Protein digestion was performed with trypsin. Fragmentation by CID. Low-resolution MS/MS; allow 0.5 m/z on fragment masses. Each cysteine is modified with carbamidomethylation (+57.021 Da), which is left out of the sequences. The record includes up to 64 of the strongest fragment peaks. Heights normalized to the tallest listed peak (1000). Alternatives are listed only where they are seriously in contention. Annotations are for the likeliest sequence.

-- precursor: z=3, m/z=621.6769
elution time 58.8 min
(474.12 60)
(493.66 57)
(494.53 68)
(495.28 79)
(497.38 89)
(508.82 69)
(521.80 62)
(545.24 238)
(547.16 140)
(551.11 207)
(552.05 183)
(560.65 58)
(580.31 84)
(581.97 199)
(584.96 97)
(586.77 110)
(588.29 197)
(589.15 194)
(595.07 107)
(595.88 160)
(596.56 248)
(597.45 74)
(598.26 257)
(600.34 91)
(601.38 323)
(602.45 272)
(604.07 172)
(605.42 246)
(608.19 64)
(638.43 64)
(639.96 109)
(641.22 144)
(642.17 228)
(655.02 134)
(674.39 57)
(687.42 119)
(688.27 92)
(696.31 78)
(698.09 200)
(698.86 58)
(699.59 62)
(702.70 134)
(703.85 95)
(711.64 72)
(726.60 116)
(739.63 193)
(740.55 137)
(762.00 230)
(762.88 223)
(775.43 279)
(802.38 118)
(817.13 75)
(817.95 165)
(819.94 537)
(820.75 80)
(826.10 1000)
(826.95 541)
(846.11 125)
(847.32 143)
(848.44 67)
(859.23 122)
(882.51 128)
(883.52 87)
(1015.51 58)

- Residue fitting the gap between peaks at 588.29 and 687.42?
  Observed 99.13, residue mass 99.07, matched to valine (V).

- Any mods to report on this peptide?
  No modifications to list.

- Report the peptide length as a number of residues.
  The peptide has 15 residues.

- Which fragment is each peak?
  588.29 = y5+; 687.42 = y6+; 847.32 = y7+; 641.22 = y10++; 698.09 = y11++; 762.00 = y12++; 826.10 = y13++; 882.51 = y14++; 508.82 = b8++; 638.43 = b10++; 802.38 = b13++; 848.44 = y7+ iso1

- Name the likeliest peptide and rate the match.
  VLQQIRDYCVTNLIK [0.99]

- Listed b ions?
  b8, b10 and b13.

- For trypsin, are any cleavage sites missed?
  After R6; 1 in total.